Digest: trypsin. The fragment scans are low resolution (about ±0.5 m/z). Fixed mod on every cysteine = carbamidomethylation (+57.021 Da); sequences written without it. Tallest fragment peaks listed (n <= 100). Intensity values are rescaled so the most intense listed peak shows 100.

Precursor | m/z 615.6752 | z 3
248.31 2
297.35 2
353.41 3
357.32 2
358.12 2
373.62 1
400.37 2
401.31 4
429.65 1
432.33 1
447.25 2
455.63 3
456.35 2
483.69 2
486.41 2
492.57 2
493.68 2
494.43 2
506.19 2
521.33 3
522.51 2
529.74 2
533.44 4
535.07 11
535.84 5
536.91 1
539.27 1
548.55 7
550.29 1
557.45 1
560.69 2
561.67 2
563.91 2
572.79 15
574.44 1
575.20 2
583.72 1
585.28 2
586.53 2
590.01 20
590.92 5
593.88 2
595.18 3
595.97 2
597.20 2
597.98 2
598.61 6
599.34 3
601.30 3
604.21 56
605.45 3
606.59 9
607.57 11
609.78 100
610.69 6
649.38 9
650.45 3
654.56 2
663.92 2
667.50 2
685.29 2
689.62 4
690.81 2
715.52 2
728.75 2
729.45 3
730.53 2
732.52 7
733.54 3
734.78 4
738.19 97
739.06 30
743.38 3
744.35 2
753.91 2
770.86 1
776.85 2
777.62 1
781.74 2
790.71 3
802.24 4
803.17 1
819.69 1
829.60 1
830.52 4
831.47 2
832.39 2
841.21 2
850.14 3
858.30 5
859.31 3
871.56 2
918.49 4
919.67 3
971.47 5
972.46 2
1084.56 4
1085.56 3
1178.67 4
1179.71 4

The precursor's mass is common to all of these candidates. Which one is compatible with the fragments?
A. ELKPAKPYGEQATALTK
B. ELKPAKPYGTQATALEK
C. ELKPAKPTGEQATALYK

A; ELKPAKPYGEQATALTK.

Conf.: confident
Annotation:
248.31	y2
521.33	b5-H2O
522.51	b5-H2O+i
533.44	y5
535.07	y15³⁺
572.79	y16³⁺
590.01	y11²⁺
609.78	precursor-H2O³⁺
649.38	b6-H2O
689.62	y13²⁺
732.52	y7
733.54	y7+i
738.19	y14²⁺
802.24	y15²⁺
918.49	y9
919.67	y9+i
1178.67	y11
1179.71	y11+i